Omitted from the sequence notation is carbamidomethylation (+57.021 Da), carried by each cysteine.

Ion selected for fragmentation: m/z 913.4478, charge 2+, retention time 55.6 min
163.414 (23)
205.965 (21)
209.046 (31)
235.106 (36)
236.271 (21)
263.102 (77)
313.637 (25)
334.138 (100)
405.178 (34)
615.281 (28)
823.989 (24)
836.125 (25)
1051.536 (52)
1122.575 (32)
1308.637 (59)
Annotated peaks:
y9	1051.536
y10 +A	1122.575
y12 +DA	1308.637
b2 +DF	263.102
b3 +A	334.138
b4 +A	405.178
b6-H2O	615.281
a2	235.106
Leading candidate: DFAALDAAHPTGHVTFR (90%)
PTMs: none
Formula: C82H120N24O24
Bonds covered: 6 of 16
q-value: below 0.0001
Taxon: Nitrospira moscoviensis
Order not shown by the fragments: D1-F2, D6-A7, H9-R17

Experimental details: Source species: Nitrospira moscoviensis. Experimental condition: run type: fraction series; strain: M-1; genome: NZ_CP011801.1; material: cells; medium: NOB mineral salts medium with nitrite; setting: membrane bioreactor, steady state; extract: soluble protein fraction, high pH reversed-phase fractionated; fraction: high pH fraction 6. The sample was digested using trypsin. Which instrument? Q Exactive.